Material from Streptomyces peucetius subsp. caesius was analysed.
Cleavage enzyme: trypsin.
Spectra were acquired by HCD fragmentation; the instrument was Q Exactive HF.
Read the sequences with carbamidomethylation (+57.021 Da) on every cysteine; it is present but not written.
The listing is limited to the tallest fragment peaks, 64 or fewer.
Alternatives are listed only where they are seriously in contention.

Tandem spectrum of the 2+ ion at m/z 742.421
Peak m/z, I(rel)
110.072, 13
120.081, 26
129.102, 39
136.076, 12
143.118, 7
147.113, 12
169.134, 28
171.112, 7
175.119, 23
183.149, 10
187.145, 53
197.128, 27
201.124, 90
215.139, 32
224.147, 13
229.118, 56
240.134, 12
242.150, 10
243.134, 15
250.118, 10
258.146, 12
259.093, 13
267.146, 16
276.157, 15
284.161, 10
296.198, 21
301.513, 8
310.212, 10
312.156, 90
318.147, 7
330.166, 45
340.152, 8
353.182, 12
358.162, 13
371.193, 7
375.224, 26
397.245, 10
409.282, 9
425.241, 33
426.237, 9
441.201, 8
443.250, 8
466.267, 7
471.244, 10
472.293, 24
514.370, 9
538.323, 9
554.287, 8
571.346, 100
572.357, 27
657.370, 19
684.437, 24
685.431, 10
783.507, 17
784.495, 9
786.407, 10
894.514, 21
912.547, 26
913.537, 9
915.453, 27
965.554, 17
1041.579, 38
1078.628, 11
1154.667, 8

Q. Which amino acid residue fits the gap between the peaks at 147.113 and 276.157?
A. The difference is 129.044, which corresponds to glutamate (E), residue mass 129.043.

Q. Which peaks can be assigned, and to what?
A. 147.113 y1 +K, 276.157 y2 +E, 375.224 y3 +V, 571.346 y5 +PV, 684.437 y6 +L, 783.507 y7 +V, 912.547 y8 +E, 1041.579 y9 +E, 1154.667 y10 +I, 229.118 b2 +DI, 330.166 b3 +T, 443.250 b4 +I, 129.102 y1-18, 258.146 y2-18, 312.156 b3-18, 425.241 b4-18, 554.287 b5-18, 201.124 a2, 169.134 PV-28 internal, 187.145 IT-28 internal, 197.128 PV internal, 215.139 IT internal, 259.093 EE internal, 296.198 PVV internal, 310.212 VLP internal, 340.152 EEV-18 internal, 358.162 EEV internal, 409.282 VLPV internal, 471.244 IEEV internal

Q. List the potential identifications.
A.
1. DITIEEVLPVVEK (prob. 0.99)
Probable co-eluting peptide: EIGAIVLGEFNGIEEGQPVTR (3+, m/z 743.39): 175.119 y1, 243.134 b2, 371.193 b4, 657.370 y6, 786.407 y7, 915.453 y8